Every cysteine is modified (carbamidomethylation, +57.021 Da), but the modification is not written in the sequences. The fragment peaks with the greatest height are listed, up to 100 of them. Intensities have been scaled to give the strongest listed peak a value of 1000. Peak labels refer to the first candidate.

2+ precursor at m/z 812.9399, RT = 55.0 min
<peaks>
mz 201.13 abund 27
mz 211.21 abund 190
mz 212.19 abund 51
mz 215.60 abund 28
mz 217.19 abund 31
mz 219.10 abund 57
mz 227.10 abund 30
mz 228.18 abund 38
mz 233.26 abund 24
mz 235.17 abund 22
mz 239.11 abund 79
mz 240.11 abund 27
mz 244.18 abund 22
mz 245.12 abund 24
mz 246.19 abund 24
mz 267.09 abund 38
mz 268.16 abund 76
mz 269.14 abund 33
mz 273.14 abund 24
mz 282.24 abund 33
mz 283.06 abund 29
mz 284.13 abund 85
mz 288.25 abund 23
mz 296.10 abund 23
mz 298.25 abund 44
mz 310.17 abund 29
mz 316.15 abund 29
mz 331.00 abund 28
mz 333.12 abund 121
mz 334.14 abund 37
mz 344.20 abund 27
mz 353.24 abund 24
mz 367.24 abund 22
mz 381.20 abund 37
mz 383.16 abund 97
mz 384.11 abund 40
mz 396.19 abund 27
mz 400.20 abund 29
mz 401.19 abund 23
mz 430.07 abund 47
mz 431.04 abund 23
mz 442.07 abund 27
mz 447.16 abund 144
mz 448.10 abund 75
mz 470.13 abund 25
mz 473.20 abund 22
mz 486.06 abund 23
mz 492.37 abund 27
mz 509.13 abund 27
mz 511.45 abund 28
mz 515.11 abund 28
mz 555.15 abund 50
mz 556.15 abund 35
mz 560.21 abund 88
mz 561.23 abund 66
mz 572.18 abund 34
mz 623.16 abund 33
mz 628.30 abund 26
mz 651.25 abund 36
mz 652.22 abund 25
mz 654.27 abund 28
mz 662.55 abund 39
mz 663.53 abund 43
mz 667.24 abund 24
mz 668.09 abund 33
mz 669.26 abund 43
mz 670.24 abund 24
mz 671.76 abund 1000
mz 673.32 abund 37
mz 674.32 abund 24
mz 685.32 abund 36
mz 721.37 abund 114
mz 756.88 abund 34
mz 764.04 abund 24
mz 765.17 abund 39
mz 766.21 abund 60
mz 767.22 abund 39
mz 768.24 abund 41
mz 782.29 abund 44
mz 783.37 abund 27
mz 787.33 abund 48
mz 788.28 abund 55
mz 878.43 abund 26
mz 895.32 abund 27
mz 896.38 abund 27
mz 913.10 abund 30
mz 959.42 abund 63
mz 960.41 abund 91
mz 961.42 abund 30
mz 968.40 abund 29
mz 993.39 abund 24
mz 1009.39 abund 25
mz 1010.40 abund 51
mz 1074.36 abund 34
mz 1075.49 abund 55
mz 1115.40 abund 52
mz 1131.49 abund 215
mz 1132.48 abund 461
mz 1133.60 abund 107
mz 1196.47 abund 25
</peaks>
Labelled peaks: [(333.12, "y2 +WK"), (447.16, "y3 +N"), (560.21, "y4 +L"), (673.32, "y5 +L"), (787.33, "y6 +N"), (959.42, "y8 +GD"), (1131.49, "y10 +GD"), (671.76, "y12++ +PI"), (721.37, "y13++ +V"), (284.13, "b3 +LAV"), (381.20, "b4 +P"), (316.15, "y2-NH3"), (353.24, "a4")]
Rank 1: LAVPIGDGDNLLNWK [very strong]
PTMs: none; Molecular formula: C74H117N19O22; Monoisotopic mass: 1623.8621 Da; Precursor mass error: +2.0 ppm; Source protein: Uncharacterized protein YoeB (yoeB, O34841); Organism: Bacillus subtilis; Order not shown by the fragments: L1-A2, G6-D7, G8-D9, W14-K15

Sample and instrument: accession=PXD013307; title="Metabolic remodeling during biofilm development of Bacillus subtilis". Sample origin: Bacillus subtilis subsp. subtilis NCIB 3610 = ATCC 6051 = DSM 10. Sample details: strain: NCIB 3610; material: pellicle biofilm cells; time: 32 h. The protease here was trypsin. MS2 fragmentation method: HCD. Expect fragment mass errors of up to 0.5 m/z.